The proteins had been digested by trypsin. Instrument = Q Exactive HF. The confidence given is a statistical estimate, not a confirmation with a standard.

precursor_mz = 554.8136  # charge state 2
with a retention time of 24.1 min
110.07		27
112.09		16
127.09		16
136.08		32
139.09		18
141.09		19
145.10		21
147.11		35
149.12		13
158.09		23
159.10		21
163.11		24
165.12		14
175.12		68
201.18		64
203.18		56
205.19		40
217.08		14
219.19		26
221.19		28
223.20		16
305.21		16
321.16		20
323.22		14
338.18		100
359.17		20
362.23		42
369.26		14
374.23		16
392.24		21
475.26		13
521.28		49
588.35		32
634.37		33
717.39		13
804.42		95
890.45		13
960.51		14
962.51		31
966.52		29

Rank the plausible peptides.
[iTRAQ8plex]-SEIVNSR - fairly high, 95%

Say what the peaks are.
ion	m/z
imm(R-NH3)	112.09
y1-NH3	158.09
y1	175.12
whole tag	305.21
y3-NH3	359.17
b1	392.24
y4	475.26
b2	521.28
y5	588.35
b3	634.37
y6	717.39

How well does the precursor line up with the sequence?
By calculation the m/z is 554.8168, which means an error of -5.8 ppm.

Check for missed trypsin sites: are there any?
No missed cleavages.

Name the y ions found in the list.
y1, y4, y5 and y6.

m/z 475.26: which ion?
m/z 475.26: y4, the last 4 residues (VNSR), charge 1+.